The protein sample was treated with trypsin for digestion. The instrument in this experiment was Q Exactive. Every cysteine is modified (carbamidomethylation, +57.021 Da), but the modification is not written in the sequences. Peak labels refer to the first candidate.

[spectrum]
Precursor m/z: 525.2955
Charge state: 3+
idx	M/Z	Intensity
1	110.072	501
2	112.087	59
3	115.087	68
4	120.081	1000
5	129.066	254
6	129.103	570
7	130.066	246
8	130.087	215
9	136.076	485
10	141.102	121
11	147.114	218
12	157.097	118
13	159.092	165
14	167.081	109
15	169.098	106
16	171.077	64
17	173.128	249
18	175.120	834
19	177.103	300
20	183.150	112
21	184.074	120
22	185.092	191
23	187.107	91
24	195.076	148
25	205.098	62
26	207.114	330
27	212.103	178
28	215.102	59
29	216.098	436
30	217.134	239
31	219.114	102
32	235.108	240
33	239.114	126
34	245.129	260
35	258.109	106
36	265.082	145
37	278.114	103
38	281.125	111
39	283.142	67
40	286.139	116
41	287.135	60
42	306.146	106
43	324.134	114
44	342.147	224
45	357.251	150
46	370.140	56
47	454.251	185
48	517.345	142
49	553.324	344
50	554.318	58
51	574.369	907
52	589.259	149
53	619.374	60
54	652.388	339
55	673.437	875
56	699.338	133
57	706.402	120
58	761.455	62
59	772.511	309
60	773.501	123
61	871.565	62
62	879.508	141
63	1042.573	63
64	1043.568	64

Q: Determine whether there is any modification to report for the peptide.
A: No, none.

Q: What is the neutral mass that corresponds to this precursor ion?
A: 1572.865 Da; that is (m/z − 1.00728) times 3.

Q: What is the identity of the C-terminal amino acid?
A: Arginine (R).

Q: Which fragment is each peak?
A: {"y1 +R": 175.120, "y4 +TLK": 517.345, "y5 +G": 574.369, "y6 +V": 673.437, "y7 +V": 772.511, "y8 +V": 871.565, "b2 +NP": 212.103, "b2-NH3": 195.076, "b3-H2O": 281.125, "AAD internal": 258.109, "ADV internal": 286.139, "SFA internal": 306.146, "PSFAAD internal": 589.259, "immonium R-NH3": 112.087, "immonium F": 120.081}

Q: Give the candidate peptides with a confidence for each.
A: NPSFAADVVVGTLKR
Confidence: secure

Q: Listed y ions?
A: y1, y4, y5, y6, y7 and y8.